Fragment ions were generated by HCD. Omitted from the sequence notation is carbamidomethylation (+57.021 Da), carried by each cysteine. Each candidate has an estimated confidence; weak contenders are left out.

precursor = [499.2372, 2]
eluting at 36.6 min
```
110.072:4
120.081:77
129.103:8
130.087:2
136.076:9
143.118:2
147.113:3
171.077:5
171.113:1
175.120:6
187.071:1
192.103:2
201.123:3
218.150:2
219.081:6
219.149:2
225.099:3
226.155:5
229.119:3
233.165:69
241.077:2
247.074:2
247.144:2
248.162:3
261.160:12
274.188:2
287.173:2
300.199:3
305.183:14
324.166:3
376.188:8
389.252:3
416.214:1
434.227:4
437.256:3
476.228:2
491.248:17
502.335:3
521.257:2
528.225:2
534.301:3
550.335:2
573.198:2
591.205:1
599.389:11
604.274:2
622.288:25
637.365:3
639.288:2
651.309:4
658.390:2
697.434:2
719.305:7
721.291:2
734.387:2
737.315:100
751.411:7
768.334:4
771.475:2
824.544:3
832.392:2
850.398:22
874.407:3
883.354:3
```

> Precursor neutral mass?
996.460 Da, obtained as 2 × (m/z − 1.00728).

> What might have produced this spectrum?
1) FLDMGEGTK 0.99

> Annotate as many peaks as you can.
147.11: y1
248.16: y2
305.18: y3
434.23: y4
491.25: y5
622.29: y6
737.32: y7
850.40: y8
261.16: b2
376.19: b3
129.10: y1-H2O
130.09: y1-NH3
287.17: y3-H2O
416.21: y4-H2O
604.27: y6-H2O
719.31: y7-H2O
832.39: y8-H2O
233.17: a2
187.07: int GE
201.12: int LD-CO
219.08: int DM-CO
229.12: int LD
247.07: int DM
120.08: imm. F

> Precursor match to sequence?
The calculated m/z equals 499.2366; accordingly, the error equals +1.2 ppm.

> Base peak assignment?
m/z: 737.315 | Ion: y7 | Description: the last 7 residues (DMGEGTK), charge 1+